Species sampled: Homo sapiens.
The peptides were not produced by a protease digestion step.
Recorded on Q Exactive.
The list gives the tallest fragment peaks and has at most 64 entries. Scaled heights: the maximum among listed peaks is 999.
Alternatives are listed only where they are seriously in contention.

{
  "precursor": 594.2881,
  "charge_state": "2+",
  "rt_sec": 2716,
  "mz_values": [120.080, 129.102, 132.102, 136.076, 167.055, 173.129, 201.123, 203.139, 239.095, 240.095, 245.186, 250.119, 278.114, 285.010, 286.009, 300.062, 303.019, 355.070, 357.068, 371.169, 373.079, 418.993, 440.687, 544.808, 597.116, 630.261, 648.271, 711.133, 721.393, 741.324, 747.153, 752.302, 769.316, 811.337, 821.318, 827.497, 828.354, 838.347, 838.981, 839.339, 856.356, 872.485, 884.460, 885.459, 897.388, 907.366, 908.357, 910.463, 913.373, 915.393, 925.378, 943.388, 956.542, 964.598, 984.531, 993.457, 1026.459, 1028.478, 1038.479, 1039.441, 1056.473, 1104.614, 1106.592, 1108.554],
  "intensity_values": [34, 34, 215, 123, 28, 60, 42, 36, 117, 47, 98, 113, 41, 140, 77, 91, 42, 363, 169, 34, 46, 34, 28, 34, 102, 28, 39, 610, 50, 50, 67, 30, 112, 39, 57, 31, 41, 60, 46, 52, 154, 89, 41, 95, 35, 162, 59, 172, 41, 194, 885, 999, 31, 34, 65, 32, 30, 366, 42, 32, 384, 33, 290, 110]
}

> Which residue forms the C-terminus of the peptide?
L/I, that is, leucine or isoleucine.

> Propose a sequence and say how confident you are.
- NYDRGYSSLL (99%)

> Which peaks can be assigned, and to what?
mz,ion
132.10,y1+
136.08,Imm-Y
173.13,internal-SL-CO
201.12,internal-SL
245.19,y2+
250.12,a2+
278.11,b2+
752.30,b6-NH3+
838.35,b7-H2O+
839.34,b7-NH3+
856.36,b7+
910.46,y8+
915.39,a8+
925.38,b8-H2O+
943.39,b8+
1028.48,a9+
1039.44,b9-NH3+
1056.47,b9+

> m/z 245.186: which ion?
m/z 245.186 represents y2+, namely the last 2 residues (LL), charge 1+.